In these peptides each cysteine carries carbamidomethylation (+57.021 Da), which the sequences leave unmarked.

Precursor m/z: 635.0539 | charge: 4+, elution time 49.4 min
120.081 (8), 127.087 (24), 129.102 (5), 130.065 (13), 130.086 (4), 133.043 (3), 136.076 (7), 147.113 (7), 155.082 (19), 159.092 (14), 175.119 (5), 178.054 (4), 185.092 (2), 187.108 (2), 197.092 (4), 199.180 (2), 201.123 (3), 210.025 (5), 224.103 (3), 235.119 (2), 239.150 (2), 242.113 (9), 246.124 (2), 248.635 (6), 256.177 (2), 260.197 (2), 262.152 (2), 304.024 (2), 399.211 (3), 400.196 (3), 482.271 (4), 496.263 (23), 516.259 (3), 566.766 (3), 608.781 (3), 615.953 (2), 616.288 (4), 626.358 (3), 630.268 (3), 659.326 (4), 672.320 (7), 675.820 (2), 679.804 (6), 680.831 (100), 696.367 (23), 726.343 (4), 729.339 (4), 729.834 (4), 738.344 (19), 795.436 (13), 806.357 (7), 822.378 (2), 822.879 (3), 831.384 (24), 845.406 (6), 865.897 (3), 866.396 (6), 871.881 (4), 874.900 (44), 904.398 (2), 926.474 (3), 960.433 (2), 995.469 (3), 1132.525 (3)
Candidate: VRPEVDVMCTAFHDNEETFLK
Conf.: very high, 99%
Other possibilities: none in contention
Mods: only the fixed ones | Theoretical neutral mass: 2536.1726 Da | Precursor error: +5.5 ppm | Share of listed intensity explained: 20% | Bond coverage: 11 of 20 | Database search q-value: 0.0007 | Observed mass: 2536.186 Da | Cleavage: one end was not made by the enzyme
Identified fragments:
696.367	b6
795.436	b7
120.081	b2-NH3++
806.357	y13++
147.113	y1
129.102	y1-H2O
482.271	b4
871.881	y14++
130.086	y1-NH3
726.343	y12++
566.766	y9++
995.469	y8
1132.525	y9
133.043	imm C(cam)
926.474	b8
239.150	b2-NH3
260.197	y2
675.820	y11++
256.177	b2

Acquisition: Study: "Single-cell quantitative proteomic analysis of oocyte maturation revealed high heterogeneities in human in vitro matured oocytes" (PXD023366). Origin (species): Homo sapiens. Experimental condition: material: oocyte (single cell); time: metaphase II; treatment: in vitro maturation. The digesting enzyme was trypsin. Note that the data were acquired on Q Exactive HF with HCD fragmentation.